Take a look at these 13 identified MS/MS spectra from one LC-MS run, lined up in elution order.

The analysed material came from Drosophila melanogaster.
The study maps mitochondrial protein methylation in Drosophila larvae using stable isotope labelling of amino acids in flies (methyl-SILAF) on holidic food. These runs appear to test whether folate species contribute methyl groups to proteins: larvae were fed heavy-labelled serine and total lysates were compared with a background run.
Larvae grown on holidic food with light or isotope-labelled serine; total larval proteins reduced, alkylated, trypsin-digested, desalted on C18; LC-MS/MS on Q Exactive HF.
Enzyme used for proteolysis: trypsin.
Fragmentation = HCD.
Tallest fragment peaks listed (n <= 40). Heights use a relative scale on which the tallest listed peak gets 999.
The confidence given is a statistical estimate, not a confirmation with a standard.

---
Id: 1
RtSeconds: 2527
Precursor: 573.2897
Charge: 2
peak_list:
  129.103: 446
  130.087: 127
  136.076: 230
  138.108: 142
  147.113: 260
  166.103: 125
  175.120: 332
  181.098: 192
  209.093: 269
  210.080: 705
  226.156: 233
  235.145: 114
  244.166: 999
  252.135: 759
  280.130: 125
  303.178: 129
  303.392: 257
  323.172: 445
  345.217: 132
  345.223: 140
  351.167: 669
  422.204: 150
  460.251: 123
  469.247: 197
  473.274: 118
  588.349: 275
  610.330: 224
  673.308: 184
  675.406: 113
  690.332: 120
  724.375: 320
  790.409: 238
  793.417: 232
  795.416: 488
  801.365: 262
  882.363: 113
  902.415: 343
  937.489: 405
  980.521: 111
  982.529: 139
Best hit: [Gln->pyro-Glu]-QPAAANHQTPK (high, 99%)
Chemical formula: C49H76N16O16; Monoisotopic mass: 1144.5625 Da; Share of listed intensity explained: 67%; Cleavages seen: 9 of 10; Order not fixed by the main ion series: Q1-P2
Explained peaks: y2 244.17, a3 252.14, b4 351.17, y7 795.42, y1-H2O 129.10, a4 323.17, y9 937.49, b9 902.42, y6 724.38, b2 209.09, b8 801.37, y1 147.11, y2-H2O 226.16, y5 610.33, y9 2+ 469.25, a2 181.10, b7 673.31, b5 422.20, y3 345.22, y1-NH3 130.09, b3 280.13, y4 473.27

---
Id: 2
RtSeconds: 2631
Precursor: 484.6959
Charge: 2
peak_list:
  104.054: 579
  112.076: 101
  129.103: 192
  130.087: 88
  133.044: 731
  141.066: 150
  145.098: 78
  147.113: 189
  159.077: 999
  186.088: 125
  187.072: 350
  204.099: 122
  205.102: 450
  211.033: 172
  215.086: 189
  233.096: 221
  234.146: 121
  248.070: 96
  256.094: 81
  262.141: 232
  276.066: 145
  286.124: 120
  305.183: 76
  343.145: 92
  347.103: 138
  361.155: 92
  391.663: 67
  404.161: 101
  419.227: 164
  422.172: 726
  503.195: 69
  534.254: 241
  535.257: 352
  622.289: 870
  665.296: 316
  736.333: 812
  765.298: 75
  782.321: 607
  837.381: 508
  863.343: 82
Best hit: DAC[Carbamidomethyl]SIC[Carbamidomethyl]DK (high, 99%)
Chemical formula: C36H61N11O16S2; Monoisotopic mass: 967.3739 Da; Share of listed intensity explained: 56%; Cleavages seen: 6 of 7; From protein: GEO09659p1 (Dmel\CG13220, Q6NP72); Order not fixed by the main ion series: D1-A2
Explained peaks: a2 159.08, y5 622.29, imm(C(cam)) 133.04, y3 422.17, y6 782.32, y4 535.26, b2 187.07, y2 262.14, y1-H2O 129.10, y1 147.11, int C[Carbamidomethyl]D 276.07, b3 347.10, y3-H2O 404.16, int C[Carbamidomethyl]S 248.07, int C[Carbamidomethyl]SI 361.16, int C[Carbamidomethyl]SI-H2O 343.15, y1-NH3 130.09, y6-NH3 765.30, y6 2+ 391.66
Looks chimeric with: MTAMDNASK (2+, m/z 484.71): b2 233.10, y2 234.15, y3 305.18, y4 419.23, y5 534.25, y6 665.30, y7 736.33, y8 837.38

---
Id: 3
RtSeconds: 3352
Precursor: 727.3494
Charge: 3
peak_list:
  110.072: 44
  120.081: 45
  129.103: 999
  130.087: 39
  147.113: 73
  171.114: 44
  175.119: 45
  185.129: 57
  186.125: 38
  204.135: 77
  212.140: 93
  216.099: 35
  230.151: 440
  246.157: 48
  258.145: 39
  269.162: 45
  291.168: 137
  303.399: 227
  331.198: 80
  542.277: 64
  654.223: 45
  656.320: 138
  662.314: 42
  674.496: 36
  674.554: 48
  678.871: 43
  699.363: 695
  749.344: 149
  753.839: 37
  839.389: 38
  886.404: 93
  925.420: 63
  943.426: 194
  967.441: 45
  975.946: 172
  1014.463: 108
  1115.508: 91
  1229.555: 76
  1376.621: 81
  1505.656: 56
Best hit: TKTSSGIEFNTAGHSNQESGK (high, 99%)
Chemical formula: C89H142N28O36; Monoisotopic mass: 2179.0142 Da; Share of listed intensity explained: 68%; Cleavages seen: 14 of 20; From protein: Voltage-dependent anion-selective channel (porin, Q94920); Order not fixed by the main ion series: T1-K2, S4-I7, N16-E18
Explained peaks: y1-H2O 129.10, b2 230.15, y9 943.43, y19 2+ 975.95, y7 749.34, y3 291.17, y10 1014.46, b2-H2O 212.14, y8 886.40, y11 1115.51, y13 1376.62, b3 331.20, y2 204.14, y12 1229.56, y1 147.11, y18 2+ 925.42, y14 1505.66, imm(F) 120.08, y19-NH3 2+ 967.44, int GI 171.11, imm(H) 110.07, y6 662.31, y1-NH3 130.09, int SGI 258.15, y2-H2O 186.13, int NT 216.10

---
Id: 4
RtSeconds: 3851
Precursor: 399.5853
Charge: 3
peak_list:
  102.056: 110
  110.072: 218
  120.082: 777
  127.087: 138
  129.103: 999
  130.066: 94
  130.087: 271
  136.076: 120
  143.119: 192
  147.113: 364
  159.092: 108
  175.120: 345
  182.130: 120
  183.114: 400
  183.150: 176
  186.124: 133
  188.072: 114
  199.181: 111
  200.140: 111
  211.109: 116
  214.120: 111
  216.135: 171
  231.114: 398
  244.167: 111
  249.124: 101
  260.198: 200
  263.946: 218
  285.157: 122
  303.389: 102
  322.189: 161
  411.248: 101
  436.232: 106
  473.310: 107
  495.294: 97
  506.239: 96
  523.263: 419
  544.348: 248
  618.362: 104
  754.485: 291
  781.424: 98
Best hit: QVSKPIANVIK (high, 99%)
Chemical formula: C54H97N15O15; Monoisotopic mass: 1195.7289 Da; Share of listed intensity explained: 35%; Cleavages seen: 5 of 10; Order not fixed by the main ion series: Q1-K4, P5-I6, N8-V9
Explained peaks: y1-H2O 129.10, y1 147.11, y7 754.49, y1-NH3 130.09, y5 544.35, y2 260.20, int ANV 285.16, b2-NH3 211.11, a2 200.14, y4 473.31, int PIANV 495.29

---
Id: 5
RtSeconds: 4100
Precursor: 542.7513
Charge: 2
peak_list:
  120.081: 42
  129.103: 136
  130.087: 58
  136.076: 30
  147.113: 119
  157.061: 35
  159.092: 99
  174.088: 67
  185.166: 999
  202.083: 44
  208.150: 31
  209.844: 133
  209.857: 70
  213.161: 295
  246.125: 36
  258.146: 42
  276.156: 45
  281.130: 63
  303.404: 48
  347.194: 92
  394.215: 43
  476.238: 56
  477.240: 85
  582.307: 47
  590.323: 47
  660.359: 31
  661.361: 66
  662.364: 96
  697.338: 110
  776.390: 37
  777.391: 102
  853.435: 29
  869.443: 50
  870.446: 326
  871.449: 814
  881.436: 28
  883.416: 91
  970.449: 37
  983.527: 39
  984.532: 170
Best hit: NSWDC[Carbamidomethyl]FKK (fairly high, 90%)
Chemical formula: C48H69N13O14S; Monoisotopic mass: 1083.4808 Da; Share of listed intensity explained: 18%; Cleavages seen: 5 of 7; Order not fixed by the main ion series: C5-K7
Explained peaks: y1-H2O 129.10, y1 147.11, y5 697.34, imm(W) 159.09, y6 883.42, a2 174.09, y1-NH3 130.09, y4 582.31, b2 202.08, imm(F) 120.08, y7 970.45

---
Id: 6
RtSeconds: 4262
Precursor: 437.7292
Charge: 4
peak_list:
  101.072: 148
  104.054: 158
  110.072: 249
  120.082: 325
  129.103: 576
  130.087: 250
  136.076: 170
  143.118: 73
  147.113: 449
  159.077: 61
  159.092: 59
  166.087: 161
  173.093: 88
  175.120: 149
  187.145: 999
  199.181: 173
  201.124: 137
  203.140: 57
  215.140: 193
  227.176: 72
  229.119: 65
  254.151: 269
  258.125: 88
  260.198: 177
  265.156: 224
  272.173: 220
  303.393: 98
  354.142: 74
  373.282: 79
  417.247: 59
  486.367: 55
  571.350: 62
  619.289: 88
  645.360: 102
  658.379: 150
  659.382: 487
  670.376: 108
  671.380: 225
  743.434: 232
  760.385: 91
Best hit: SEHWNQHQSQLIIK (fairly high, 90%)
Chemical formula: C77H118N24O23; Monoisotopic mass: 1746.8802 Da; Share of listed intensity explained: 42%; Cleavages seen: 5 of 13; From protein: GH04973p (Dmel\CG10194, Q9VIV6); Order not fixed by the main ion series: S1-H3, W4-Q10
Explained peaks: y3 2+ 187.15, y1-H2O 129.10, y1 147.11, y1-NH3 130.09, imm(H) 110.07, y2 260.20, imm(Q) 101.07, y3 373.28, b3 354.14, imm(W) 159.09, y4 486.37

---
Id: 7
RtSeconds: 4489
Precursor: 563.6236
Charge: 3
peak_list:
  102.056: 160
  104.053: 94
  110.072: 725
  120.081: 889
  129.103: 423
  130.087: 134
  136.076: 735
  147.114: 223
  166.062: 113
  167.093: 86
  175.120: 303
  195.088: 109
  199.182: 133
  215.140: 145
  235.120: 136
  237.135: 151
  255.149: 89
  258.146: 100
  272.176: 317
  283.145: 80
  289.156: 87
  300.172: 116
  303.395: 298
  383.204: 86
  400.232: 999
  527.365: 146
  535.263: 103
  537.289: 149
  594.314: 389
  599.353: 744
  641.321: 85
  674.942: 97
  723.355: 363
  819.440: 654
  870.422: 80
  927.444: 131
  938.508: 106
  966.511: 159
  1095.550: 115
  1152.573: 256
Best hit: RILTDYGFEGHPQR (high, 99%)
Chemical formula: C75H113N23O22; Monoisotopic mass: 1687.8431 Da; Share of listed intensity explained: 73%; Cleavages seen: 8 of 13; From protein: NADH dehydrogenase [ubiquinone] iron-sulfur protein 3, mitochondrial (ND-30, Q9VZU4); Order not fixed by the main ion series: R1-D5, P12-Q13
Explained peaks: y3 400.23, imm(F) 120.08, b5 599.35, imm(Y) 136.08, imm(H) 110.07, b7 819.44, y5 594.31, y6 723.36, y1 175.12, b10 1152.57, imm(E) 102.06, b8 966.51, y4 537.29, int LT 215.14, int HP 235.12, y8 927.44, b9 1095.55, int GH 195.09, a8 938.51, int GH-CO 167.09, y3-NH3 383.20, y7 870.42

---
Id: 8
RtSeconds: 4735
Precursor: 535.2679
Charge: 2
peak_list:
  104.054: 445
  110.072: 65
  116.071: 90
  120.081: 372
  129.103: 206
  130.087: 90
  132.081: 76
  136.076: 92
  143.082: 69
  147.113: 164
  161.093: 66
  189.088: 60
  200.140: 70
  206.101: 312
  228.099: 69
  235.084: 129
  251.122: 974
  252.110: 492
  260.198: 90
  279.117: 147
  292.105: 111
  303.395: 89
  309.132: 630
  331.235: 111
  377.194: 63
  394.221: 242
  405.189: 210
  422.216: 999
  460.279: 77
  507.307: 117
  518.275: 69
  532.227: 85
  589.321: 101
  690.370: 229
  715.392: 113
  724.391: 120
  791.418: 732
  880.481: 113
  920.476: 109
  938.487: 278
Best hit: MFTTEEALK (high, 99%)
Chemical formula: C47H76N10O16S; Monoisotopic mass: 1068.5161 Da; Share of listed intensity explained: 48%; Cleavages seen: 8 of 8; From protein: Enoyl-CoA delta isomerase 1, mitochondrial (Dmel\CG4598, Q9VL68); Order not fixed by the main ion series: none
Explained peaks: a2 251.12, y7 791.42, imm(M) 104.05, imm(F) 120.08, y8 938.49, y6 690.37, y1-H2O 129.10, y1 147.11, b2 279.12, y3 331.24, y8-H2O 920.48, y5 589.32, y1-NH3 130.09, y2 260.20, y4 460.28

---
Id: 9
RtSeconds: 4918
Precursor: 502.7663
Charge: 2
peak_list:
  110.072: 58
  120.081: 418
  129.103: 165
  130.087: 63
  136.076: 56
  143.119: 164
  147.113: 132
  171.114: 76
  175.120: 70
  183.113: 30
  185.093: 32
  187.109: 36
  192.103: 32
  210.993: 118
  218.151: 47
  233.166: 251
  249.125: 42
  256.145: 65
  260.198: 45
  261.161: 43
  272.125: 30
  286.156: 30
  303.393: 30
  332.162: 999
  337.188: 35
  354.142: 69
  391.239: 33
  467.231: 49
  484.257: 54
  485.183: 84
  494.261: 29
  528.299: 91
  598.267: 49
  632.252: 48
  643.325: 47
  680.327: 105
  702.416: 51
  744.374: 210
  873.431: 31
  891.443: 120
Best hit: LFTDHMLK (high, 99%)
Chemical formula: C46H73N11O12S; Monoisotopic mass: 1003.5161 Da; Share of listed intensity explained: 45%; Cleavages seen: 7 of 7; From protein: Branched-chain-amino-acid aminotransferase (Bcat, Q9VYD5); Order not fixed by the main ion series: none
Explained peaks: imm(F) 120.08, a2 233.17, y6 744.37, y1-H2O 129.10, y1 147.11, y7 891.44, y4 528.30, int TDHM 485.18, int TDH 354.14, y1-NH3 130.09, imm(H) 110.07, y5 643.33, y2 260.20, b2 261.16, y3 391.24, y7-H2O 873.43

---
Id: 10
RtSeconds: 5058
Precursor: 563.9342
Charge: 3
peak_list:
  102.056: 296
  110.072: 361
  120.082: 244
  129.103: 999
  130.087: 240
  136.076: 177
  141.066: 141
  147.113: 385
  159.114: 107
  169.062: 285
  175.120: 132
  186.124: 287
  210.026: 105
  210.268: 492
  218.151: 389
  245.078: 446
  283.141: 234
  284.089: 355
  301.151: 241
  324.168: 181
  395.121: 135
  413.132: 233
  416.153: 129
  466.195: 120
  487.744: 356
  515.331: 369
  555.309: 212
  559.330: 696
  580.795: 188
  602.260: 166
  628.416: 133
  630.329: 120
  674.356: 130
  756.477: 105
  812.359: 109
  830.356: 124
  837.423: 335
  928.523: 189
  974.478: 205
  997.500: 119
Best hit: EGDEVSVHYDPMIAK (high, 99%)
Chemical formula: C73H112N18O26S; Monoisotopic mass: 1688.7716 Da; Share of listed intensity explained: 62%; Cleavages seen: 8 of 14; From protein: GM14617p (Mccc1, Q9V9T5); Order not fixed by the main ion series: E1-E4, S6-V7, P11-I13
Explained peaks: y1-H2O 129.10, y5 559.33, int DE 245.08, y2 218.15, y1 147.11, imm(H) 110.07, y8 2+ 487.74, b3-H2O 284.09, y7 837.42, a1 102.06, b2-H2O 169.06, y1-NH3 130.09, b4-H2O 413.13, y8 974.48, y10 2+ 580.80, int SVH 324.17, imm(Y) 136.08, y6 674.36, y11 2+ 630.33

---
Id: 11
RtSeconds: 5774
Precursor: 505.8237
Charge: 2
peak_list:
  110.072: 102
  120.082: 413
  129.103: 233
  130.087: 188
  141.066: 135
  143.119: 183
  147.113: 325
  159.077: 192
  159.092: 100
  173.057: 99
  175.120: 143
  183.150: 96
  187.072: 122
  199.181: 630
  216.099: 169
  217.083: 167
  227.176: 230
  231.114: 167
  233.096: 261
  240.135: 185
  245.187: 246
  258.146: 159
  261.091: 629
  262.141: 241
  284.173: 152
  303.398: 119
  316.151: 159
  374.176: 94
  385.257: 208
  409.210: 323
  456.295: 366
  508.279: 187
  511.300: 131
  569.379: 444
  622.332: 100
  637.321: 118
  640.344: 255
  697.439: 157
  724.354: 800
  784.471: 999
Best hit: LLSQLAPLR (high, 99%)
Chemical formula: C46H83N13O12; Monoisotopic mass: 1009.6284 Da; Share of listed intensity explained: 32%; Cleavages seen: 6 of 8; From protein: GM14286p (Pdp, Q9W3Q1); Order not fixed by the main ion series: P7-L8
Explained peaks: y7 784.47, a2 199.18, y5 569.38, y4 456.30, b2 227.18, y3 385.26, y6 697.44, y1 175.12
Looks chimeric with: DGISEVFDK (2+, m/z 505.25): y1 147.11, b2 173.06, y2 262.14, y3 409.21, y4 508.28, y5 637.32, y6 724.35

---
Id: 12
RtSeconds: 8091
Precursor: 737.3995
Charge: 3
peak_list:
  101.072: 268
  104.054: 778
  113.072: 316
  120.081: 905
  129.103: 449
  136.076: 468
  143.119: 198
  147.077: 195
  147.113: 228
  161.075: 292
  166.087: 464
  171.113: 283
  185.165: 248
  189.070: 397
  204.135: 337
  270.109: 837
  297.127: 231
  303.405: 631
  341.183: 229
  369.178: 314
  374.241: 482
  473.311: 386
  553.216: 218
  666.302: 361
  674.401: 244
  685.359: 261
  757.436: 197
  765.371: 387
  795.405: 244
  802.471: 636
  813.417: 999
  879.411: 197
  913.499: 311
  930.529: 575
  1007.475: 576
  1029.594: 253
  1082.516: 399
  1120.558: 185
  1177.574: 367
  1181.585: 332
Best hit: TPPEFLQPGDVVQSEIVGLGK (high, 99%)
Chemical formula: C100H160N24O32; Monoisotopic mass: 2209.1630 Da; Share of listed intensity explained: 54%; Cleavages seen: 10 of 20; From protein: GH23390p (Dmel\CG6028, Q95SI7); Order not fixed by the main ion series: T1-L6, P8-D10, S14-I16, G18-L19
Explained peaks: b7 813.42, imm(F) 120.08, int PGD 270.11, y8 802.47, y9 930.53, y4 374.24, y1-H2O 129.10, b10 1082.52, y5 473.31, y2 204.14, b11 1181.59, int PGDV 369.18, y9-NH3 913.50, a2 171.11, imm(Q) 101.07, b6 685.36, y10 1029.59, b7-H2O 795.41, y1 147.11

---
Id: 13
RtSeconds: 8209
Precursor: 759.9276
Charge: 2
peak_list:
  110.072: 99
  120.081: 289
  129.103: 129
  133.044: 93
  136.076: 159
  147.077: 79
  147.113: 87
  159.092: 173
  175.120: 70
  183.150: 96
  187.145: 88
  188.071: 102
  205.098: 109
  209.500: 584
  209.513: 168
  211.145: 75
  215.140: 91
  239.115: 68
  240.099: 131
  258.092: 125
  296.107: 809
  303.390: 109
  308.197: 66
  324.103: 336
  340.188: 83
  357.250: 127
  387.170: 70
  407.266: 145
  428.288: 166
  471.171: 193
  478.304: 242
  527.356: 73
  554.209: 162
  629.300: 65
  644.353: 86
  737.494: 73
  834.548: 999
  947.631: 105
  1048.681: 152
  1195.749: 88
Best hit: C[Carbamidomethyl]YFTLPPLVAPIK (high, 99%)
Chemical formula: C74H115N15O17S; Monoisotopic mass: 1517.8316 Da; Share of listed intensity explained: 70%; Cleavages seen: 9 of 12; From protein: Glycine--tRNA ligase (GlyRS, Q9VUK8); Order not fixed by the main ion series: C1-Y2, P7-L8, P11-I12
Explained peaks: y8 834.55, a2 296.11, b2 324.10, imm(F) 120.08, int PPLVA 478.30, b3 471.17, y4 428.29, b4-H2O 554.21, imm(Y) 136.08, y10 1048.68, int PPLV 407.27, y1-H2O 129.10, y3 357.25, y9 947.63, int LP-CO 183.15, a1 133.04, int TL 215.14, int TL-CO 187.15, y11 1195.75, y1 147.11, int LP 211.15, y7 737.49, y5 527.36, int LPP 308.20